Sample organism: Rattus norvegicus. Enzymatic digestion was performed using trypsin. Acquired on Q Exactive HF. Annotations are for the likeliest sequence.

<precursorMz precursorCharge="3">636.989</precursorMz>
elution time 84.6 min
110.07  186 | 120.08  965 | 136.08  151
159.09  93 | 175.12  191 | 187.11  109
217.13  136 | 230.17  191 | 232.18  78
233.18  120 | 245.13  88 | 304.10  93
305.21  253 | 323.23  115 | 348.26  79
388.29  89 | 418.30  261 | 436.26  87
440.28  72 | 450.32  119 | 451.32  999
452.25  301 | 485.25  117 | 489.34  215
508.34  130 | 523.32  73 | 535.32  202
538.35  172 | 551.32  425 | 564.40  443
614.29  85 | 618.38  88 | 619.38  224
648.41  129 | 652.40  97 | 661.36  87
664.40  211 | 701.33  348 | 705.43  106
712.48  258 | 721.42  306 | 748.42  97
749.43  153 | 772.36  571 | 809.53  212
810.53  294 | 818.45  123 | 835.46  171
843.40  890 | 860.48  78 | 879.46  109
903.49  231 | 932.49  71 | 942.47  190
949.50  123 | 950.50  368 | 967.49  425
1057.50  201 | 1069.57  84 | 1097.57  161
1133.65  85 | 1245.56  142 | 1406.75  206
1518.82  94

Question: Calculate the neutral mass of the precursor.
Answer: 1907.945 Da, found by subtracting 1.00728 from the m/z and multiplying the difference by 3.

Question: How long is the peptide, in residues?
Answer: Number of residues: 14.

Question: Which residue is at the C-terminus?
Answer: Arginine, R.

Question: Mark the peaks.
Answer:
175.12	y1
485.25	y3
614.29	y4
701.33	y5
772.36	y6
843.40	y7
942.47	y8
1057.50	y9
1245.56	y11
452.25	b1
551.32	b2
664.40	b3
721.42	b4
967.49	b6
903.49	b6-CH4SO
523.32	a2
304.10	GMD internal
120.08	imm. F
136.08	imm. Y
305.21	tag ion

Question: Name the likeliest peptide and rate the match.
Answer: (tmtpro)-M(ox)VIGMDVAASEFYR (prob. 98%)

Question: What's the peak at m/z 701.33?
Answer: m/z: 701.33 | Ion: y5 | Description: the last 5 residues (SEFYR), charge 1+

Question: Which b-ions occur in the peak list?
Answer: b1, b2, b3, b4 and b6.

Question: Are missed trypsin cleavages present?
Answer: No.

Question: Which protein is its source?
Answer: Gamma-enolase (Eno2, P07323), residues 240 to 253.